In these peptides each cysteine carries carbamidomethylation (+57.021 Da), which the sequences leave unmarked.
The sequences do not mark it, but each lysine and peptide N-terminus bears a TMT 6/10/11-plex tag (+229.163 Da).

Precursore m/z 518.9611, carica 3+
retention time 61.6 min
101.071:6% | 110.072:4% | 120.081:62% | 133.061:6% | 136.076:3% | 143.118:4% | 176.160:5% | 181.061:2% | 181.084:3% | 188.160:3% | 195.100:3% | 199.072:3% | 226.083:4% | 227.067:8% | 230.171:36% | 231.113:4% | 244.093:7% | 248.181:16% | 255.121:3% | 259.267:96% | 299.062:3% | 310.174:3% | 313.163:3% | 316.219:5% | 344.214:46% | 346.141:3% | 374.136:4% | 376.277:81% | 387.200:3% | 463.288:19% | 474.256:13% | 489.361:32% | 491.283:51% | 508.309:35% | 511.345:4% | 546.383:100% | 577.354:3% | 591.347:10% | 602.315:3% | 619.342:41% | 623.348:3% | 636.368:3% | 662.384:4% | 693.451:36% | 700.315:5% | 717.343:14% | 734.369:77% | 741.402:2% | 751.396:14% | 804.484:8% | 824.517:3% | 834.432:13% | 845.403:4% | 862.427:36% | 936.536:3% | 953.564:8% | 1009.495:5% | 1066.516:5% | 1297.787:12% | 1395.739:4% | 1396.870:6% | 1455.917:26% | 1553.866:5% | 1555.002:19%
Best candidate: NFQDQFGLK
Confidence: 99%
Modifications: only the fixed ones | Elemental formula: C66[13C]8H113N15[15N]2O19 | Theoretical neutral mass: 1553.8608 Da | Mass error: +0.4 ppm | Matched intensity: 68% | Taxon: Bacillus subtilis
Fragment annotation:
y3 546.383
y1 376.277
b4 734.369
Imm-F 120.081
b2 491.283
b1 344.214
b3 619.342
b5 862.427
y4 693.451
cleaved tag 230.171
y2 489.361
a2 463.288
b4-NH3 717.343
a5 834.432
b2-NH3 474.256
a3 591.347
y5-NH3 804.484
int QD 244.093
Imm-Q 101.071
b7 1066.516
a1 316.219
b6 1009.495
b5-NH3 845.403
b3-NH3 602.315
y6 936.536

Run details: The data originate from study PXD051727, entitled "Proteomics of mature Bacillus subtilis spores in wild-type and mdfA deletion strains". This one is from Bacillus subtilis PY79. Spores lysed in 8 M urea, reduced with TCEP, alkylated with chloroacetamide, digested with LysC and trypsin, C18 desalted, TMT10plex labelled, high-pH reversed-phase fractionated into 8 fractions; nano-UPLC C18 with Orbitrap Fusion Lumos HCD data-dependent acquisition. Recorded for this sample: strain: PY79; material: mature spores; extract: high pH reversed-phase peptide fraction; fraction: 5. The enzyme used for digestion was trypsin.